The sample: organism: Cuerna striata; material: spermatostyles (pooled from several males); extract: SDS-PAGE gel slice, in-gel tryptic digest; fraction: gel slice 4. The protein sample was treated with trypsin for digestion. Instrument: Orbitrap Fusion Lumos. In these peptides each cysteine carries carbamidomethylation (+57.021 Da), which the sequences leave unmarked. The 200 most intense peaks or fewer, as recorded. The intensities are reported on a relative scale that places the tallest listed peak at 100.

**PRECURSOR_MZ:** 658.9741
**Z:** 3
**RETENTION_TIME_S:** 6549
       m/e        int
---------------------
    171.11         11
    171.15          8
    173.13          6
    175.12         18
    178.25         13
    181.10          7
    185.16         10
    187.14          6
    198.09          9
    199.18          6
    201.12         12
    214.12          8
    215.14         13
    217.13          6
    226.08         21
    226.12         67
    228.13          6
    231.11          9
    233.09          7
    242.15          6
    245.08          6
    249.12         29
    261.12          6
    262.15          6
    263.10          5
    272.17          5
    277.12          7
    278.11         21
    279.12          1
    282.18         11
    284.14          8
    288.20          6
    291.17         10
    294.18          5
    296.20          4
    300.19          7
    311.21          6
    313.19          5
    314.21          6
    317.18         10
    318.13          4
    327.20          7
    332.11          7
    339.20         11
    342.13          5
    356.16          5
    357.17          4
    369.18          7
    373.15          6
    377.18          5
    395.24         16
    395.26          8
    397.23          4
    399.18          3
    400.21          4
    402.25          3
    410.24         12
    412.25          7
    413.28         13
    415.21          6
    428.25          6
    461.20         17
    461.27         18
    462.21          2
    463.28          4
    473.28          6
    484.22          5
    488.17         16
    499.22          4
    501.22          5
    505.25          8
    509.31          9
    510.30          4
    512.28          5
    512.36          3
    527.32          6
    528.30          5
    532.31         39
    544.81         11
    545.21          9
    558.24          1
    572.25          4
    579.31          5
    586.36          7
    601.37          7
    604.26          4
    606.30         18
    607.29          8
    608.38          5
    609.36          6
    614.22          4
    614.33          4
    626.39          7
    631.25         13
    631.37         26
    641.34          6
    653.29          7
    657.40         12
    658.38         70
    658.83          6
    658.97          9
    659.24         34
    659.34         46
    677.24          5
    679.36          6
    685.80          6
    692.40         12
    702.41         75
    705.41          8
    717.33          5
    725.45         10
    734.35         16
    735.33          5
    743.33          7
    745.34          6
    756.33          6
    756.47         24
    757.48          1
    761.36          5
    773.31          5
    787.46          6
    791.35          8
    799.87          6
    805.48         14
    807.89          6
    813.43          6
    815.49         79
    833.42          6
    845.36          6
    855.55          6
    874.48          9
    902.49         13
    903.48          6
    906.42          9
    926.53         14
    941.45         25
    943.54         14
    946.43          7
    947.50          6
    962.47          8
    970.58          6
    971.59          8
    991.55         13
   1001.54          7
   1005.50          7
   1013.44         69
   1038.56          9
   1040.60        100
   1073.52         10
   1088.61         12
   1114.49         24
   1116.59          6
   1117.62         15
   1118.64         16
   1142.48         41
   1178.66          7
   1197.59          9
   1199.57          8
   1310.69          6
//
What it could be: {"YNVLWIADEVQTGLCR + a calcium ion in place of two protons (+37.947 Da) (site open)": 0.90}
Measured neutral mass: 1973.900 Da
Annotation: 175.12 = y(1), 278.11 = b(2), 279.12 = b(2) 13C, 318.13 = y(2)-NH3, 377.18 = b(3), 505.25 = y(4), 606.30 = y(5), 653.29 = p-NH3 3+, 658.97 = p 3+, 717.33 = y(6)-NH3, 734.35 = y(6), 743.33 = y(12) 2+, 791.35 = y(13)-NH3 2+, 799.87 = y(13) 2+, 833.42 = y(7), 906.42 = y(15) 2+, 962.47 = y(8), 1013.44 = b(8), 1114.49 = a(9), 1142.48 = b(9)